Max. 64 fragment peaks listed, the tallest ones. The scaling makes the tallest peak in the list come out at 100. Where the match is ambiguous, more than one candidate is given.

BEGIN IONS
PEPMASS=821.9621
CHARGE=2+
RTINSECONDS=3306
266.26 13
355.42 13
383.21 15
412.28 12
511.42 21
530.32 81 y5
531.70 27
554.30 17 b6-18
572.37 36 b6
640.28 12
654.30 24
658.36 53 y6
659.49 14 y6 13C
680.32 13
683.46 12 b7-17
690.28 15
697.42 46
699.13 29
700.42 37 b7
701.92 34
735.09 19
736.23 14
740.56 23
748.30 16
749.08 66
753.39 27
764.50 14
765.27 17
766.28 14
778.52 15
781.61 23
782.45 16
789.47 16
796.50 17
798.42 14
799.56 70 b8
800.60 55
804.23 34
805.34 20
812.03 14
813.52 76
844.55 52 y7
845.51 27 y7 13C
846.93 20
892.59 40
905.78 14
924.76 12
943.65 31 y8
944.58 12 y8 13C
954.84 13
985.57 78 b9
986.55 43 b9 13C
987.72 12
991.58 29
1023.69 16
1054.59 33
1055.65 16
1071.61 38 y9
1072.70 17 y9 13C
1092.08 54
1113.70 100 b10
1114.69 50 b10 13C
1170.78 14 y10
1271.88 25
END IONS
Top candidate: KSGVTVQVWKPSVVE - 0.99
Mods: none
Elemental formula: C75H123N19O22
Matched intensity: 42%
Backbone bonds with an ion: 6 of 14
From protein: Synaptopodin-2 (Synpo2, Q91YE8)
Protein's organism: Mus musculus
Specificity: one end was not made by the enzyme
Stretches of unproven order: K1-T5, P11-E15

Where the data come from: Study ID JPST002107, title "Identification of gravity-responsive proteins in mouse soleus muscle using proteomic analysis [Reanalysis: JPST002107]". The sample was prepared from Mus musculus. Proteins were subjected to digestion with trypsin. For these measurements the instrument was LTQ Orbitrap Elite. Fragments were measured at unit resolution, so match them within 0.5 m/z.